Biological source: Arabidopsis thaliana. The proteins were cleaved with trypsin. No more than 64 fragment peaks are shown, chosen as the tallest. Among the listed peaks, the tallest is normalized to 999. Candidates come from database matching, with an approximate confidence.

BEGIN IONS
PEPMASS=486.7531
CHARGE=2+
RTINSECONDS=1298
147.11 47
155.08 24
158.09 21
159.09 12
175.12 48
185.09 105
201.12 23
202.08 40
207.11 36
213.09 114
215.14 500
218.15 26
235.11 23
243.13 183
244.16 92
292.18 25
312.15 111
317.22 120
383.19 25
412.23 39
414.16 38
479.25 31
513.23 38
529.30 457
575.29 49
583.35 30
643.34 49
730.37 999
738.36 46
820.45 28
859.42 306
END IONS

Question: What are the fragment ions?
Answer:
147.11,y1 +K
218.15,y2 +A
317.22,y3 +V
529.30,y5 +PD
643.34,y6 +N
730.37,y7 +S
859.42,y8 +E
243.13,b2 +LE
201.12,y2-17
312.15,b3-18
215.14,a2
185.09,int PD-28
202.08,int SN
213.09,int PD
383.19,int PDVA
414.16,int SNPD

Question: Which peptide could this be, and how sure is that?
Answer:
1. LESNPDVAK - 0.99